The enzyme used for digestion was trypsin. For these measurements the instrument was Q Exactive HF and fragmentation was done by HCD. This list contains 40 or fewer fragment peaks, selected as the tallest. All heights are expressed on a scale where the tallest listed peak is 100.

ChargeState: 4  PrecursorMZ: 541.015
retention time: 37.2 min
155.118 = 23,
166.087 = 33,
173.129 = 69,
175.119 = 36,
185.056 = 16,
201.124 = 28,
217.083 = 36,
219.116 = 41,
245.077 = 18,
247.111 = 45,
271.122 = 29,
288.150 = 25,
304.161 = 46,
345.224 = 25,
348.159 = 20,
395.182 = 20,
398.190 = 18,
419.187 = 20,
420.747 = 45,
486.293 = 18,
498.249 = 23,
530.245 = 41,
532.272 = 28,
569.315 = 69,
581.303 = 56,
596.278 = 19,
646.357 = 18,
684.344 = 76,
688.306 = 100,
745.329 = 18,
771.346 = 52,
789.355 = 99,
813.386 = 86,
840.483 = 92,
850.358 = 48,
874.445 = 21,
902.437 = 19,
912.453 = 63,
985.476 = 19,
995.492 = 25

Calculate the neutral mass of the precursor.
Taking the proton mass 1.00728 off the m/z and then multiplying by 4 gives 2160.031 Da.

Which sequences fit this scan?
MRPSTDTITVM(+15.99)VEN(+0.98)SHGLR - 99%

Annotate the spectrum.
688.306 b6+, 789.355 b7+, 813.386 y7+, 684.344 y6+, 569.315 y5+, 173.129 int(TV-CO), 912.453 y8+, 771.346 b7-H2O+, 247.111 int(VM(+15.99)), 219.116 int(VM(+15.99)-CO), 530.245 y9++, 175.119 y1+, 217.083 int(TD), 271.122 b2-NH3+, 201.124 int(TV), 995.492 y9-CH4SO+, 345.224 y3+, 288.150 b2+, 498.249 y9-CH4SO++, 874.445 a8+, 395.182 b7++, 348.159 int(TVM(+15.99)), 985.476 b9-H2O+, 902.437 b8+, 398.190 y7-H2O++, 245.077 int(EN(+0.98))

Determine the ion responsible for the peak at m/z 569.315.
Identity of m/z 569.315: y5+ - the last 5 residues (SHGLR), charge 1+.

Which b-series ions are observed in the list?
b2, b6, b7 and b8.

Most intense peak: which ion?
At m/z 688.306 the ion is b6+, which denotes the first 6 residues (MRPSTD), charge 1+.